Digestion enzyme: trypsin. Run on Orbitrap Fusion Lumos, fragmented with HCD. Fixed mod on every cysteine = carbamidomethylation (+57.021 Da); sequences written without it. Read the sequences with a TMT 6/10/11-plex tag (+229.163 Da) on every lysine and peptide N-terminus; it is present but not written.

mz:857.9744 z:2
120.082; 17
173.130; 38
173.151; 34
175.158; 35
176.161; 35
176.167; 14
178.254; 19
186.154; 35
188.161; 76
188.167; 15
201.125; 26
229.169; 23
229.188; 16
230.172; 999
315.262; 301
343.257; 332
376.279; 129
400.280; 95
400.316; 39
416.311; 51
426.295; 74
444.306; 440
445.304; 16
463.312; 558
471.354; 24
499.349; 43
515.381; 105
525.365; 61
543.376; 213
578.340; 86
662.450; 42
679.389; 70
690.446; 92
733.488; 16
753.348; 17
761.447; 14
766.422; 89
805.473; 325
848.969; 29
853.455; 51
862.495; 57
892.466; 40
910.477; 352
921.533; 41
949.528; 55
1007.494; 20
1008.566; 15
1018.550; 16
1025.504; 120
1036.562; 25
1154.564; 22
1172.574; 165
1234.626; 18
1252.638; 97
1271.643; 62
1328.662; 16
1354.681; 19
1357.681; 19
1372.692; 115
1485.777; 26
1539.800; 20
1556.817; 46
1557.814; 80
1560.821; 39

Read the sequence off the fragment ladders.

The neutral mass is 1713.934 Da for the 2+ precursor at m/z 857.9744.

y ions, from the C-terminus, starting at water plus a proton (19.018):
y1 376.279: +357.261 = K(+229.16)
y2 463.312: +87.033 = S
y3 578.340: +115.028 = D
y4 679.389: +101.049 = T
y5 766.422: +87.033 = S
y6 853.455: +87.033 = S
y7 910.477: +57.022 = G
y8 1025.504: +115.027 = D
y9 1172.574: +147.070 = F
y10 1271.643: +99.069 = V
y11 1372.692: +101.049 = T
Delta mass, final y ion to intact peptide (MH+): 342.25 = L/I with the terminal +229.16

Take a proton (1.007) as the start and read the b series from the N-terminus:
b1 343.257: +342.250 = L/I with the terminal +229.16
b2 444.306: +101.049 = T
b3 543.376: +99.070 = V
b4 690.446: +147.070 = F
b5 805.473: +115.027 = D
b6 862.495: +57.022 = G
b7 949.528: +87.033 = S
b8 1036.562: +87.034 = S
b10 1252.638: +216.076 = a gap that fits D + T, or E + S (order open)
Whole peptide (MH+, less water) minus the last b ion: 444.29 = a gap that fits K(+229.16) + S (order open)

The peptide matched here is ITVFDGSSTDSK; its mass is calculated as 1713.919 Da. These steps cannot tell L from I.

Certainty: high, 99%
Fragment assignments:
120.08	imm F
173.13	internal-TV-CO
201.13	internal-TV
230.17	intact tag
315.26	a1
343.26	b1
376.28	y1
416.31	a2
426.30	b2-H2O
444.31	b2
445.30	y2-H2O
463.31	y2
515.38	a3
525.37	b3-H2O
543.38	b3
578.34	y3
662.45	a4
679.39	y4
690.45	b4
766.42	y5
805.47	b5
848.97	parent-H2O^2
853.46	y6
862.50	b6
892.47	y7-H2O
910.48	y7
921.53	a7
949.53	b7
1007.49	y8-H2O
1008.57	a8
1018.55	b8-H2O
1025.50	y8
1036.56	b8
1154.56	y9-H2O
1172.57	y9
1234.63	b10-H2O
1252.64	b10
1271.64	y10
1354.68	y11-H2O
1372.69	y11